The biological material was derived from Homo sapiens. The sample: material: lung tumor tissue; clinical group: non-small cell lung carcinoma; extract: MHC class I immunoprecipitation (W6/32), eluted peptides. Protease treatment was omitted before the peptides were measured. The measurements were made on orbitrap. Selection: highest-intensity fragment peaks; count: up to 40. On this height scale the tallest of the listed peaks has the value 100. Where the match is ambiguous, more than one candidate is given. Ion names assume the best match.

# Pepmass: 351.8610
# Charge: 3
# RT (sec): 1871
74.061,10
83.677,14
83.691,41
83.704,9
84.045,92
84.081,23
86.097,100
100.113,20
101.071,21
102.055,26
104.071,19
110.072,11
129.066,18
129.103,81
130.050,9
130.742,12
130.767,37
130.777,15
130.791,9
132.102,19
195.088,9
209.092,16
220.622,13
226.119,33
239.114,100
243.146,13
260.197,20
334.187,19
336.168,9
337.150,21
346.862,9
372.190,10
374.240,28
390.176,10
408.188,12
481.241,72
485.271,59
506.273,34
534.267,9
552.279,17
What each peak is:
b(2): 239.114
L/I immonium: 86.097
E-H2O immonium: 84.045
b(4): 481.241
y(4)-NH3: 485.271
y(3): 374.240
E immonium: 102.055
K-NH3 immonium: 84.081
Q immonium: 101.071
y(2): 260.197
b(3)-H2O: 334.187
y(1): 132.102
b(5): 552.279
int NK: 243.146
H immonium: 110.072
a(1): 74.061
b(5)-H2O: 534.267
Top candidate: THLEAQNKI, high or THIEAQNKI, very low
These differ only by I and L, which have the same mass.
Mods: none; Molecular formula: C45H76N14O15; Monoisotopic mass: 1052.5615 Da; Mass error: -0.3 ppm; Neutral mass: 1052.561 Da